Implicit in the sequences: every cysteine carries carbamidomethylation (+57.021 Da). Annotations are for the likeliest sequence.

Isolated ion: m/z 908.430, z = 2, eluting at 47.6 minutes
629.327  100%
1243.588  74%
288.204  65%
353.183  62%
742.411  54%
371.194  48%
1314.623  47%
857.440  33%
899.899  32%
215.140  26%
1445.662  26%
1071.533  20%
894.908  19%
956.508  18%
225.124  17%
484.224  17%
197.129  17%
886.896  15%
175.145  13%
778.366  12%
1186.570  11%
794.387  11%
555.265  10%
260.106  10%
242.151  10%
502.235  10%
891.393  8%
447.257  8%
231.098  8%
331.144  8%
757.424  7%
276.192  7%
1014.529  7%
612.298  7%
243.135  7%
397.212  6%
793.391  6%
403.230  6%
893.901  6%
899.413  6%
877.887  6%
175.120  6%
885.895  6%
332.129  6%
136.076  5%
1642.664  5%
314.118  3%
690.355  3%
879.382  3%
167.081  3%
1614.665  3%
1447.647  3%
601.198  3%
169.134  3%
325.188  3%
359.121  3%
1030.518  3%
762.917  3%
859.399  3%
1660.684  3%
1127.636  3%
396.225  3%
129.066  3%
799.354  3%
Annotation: 175.120 = y1; 288.204 = y2; 403.230 = y3; 629.327 = y5; 742.411 = y6; 857.440 = y7; 956.508 = y8; 1071.533 = y9; 1186.570 = y10; 1243.588 = y11; 1314.623 = y12; 1445.662 = y13; 243.135 = b2; 371.194 = b3; 502.235 = b4; 612.298 = y5-17; 778.366 = y14-18^2+; 225.124 = b2-18; 353.183 = b3-18; 484.224 = b4-18; 555.265 = b5-18; 215.140 = a2; 129.066 = AG internal; 242.151 = IQ internal; 260.106 = QM internal; 331.144 = QMA internal; 359.121 = AGDD internal
Best hit: Q(deam)IQMAGDDVDLPEDLR - almost certain
Modifications: deamidation on Q1
Explained intensity: 74%
Source protein: Complexin-4 (CPLX4, Q7Z7G2)
Order not fixed by the main ion series: Q1-I2, P12-E13

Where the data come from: Taxon: Homo sapiens. The peptide ions were fragmented by HCD.